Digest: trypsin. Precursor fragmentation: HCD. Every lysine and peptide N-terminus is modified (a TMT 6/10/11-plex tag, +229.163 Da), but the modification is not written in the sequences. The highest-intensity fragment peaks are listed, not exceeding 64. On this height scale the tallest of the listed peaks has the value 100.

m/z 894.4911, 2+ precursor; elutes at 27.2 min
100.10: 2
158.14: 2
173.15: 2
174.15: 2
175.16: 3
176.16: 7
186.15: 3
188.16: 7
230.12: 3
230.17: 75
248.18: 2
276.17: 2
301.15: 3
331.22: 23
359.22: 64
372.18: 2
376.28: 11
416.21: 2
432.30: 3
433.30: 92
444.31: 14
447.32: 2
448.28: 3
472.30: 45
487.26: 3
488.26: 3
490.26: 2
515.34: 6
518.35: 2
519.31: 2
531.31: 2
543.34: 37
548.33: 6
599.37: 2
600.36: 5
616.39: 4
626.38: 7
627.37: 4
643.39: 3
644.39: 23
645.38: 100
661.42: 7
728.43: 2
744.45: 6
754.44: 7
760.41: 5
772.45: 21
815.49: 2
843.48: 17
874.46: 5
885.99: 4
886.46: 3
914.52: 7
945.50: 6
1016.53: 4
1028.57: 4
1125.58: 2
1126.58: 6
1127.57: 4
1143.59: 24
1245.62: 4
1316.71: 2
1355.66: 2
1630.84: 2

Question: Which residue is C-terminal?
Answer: Lysine (K).

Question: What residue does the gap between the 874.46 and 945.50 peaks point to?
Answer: Difference 71.04, in line with alanine (A) (residue mass 71.04).

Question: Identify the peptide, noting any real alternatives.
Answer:
  ELATQAANDPN[Deamidated]GK, secure, 99%

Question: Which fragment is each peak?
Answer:
230.12 → internal TQ
230.17 → cleaved tag
301.15 → internal ATQ
331.22 → a1
359.22 → b1
376.28 → y1
433.30 → y2
444.31 → a2
472.30 → b2
515.34 → a3
531.31 → y3-17
543.34 → b3
548.33 → y3
616.39 → a4
626.38 → b4-18
627.37 → y4-18
644.39 → b4
645.38 → y4
744.45 → a5
754.44 → b5-18
760.41 → y5
772.45 → b5
815.49 → a6
843.48 → b6
874.46 → y6
914.52 → b7
945.50 → y7
1016.53 → y8
1028.57 → b8
1125.58 → b9-18
1127.57 → y9-17
1143.59 → b9
1355.66 → b11